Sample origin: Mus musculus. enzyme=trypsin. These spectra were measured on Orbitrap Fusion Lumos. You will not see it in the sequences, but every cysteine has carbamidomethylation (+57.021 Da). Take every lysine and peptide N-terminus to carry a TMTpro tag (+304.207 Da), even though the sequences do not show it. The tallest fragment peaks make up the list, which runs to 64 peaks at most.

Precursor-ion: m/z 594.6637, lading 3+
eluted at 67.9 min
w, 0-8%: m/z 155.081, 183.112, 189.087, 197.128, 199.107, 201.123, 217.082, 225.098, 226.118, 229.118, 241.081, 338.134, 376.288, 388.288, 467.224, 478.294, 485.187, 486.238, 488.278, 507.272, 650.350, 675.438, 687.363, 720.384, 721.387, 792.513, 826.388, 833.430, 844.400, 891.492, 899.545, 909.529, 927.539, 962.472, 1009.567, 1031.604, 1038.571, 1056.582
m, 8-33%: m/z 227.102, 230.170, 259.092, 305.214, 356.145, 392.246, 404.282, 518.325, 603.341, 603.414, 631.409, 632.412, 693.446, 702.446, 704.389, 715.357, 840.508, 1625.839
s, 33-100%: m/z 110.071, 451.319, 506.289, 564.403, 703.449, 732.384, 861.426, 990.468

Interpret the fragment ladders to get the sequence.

In neutral form, the 3+ precursor at m/z 594.6637 has a mass of 1780.969 Da.

Take water plus a proton (19.018) as the start and read the y series from the C-terminus:
y1 451.319: +432.301 = K(+304.21)
y2 564.403: +113.084 = L/I
y3 693.446: +129.043 = E
y4 792.513: +99.067 = V
Subtract the last y ion from the whole peptide (MH+): 989.46 = an open gap

b fragments, read from the N-terminus, starting with one proton (1.007):
b1 392.246: +391.239 = S with the terminal +304.21
b2 506.289: +114.043 = N
b3 603.341: +97.052 = P
b4 732.384: +129.043 = E
b5 861.426: +129.042 = E
b6 990.468: +129.042 = E

SNPEEEVELK is the matched peptide, and its calculated mass is 1780.970 Da. The mass differences alone cannot distinguish L from I.

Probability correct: 0.99
Ions assigned: int(PE-CO) = 199.107, int(EV-CO) = 201.123, int(PE) = 227.102, int(EV) = 229.118, int(EE-H2O) = 241.081, int(EE) = 259.092, intact tag = 305.214, int(PEE-H2O) = 338.134, int(PEE) = 356.145, b1 = 392.246, y1 = 451.319, a2 = 478.294, int(PEEE) = 485.187, b2-H2O = 488.278, b2 = 506.289, y2 = 564.403, b3 = 603.341, y3-H2O = 675.438, y9-NH3²⁺ = 687.363, y3 = 693.446, a4 = 704.389, b4-NH3 = 715.357, b4 = 732.384, y4 = 792.513, a5 = 833.430, b5-NH3 = 844.400, b5 = 861.426, parent²⁺ = 891.492, a6 = 962.472, b6 = 990.468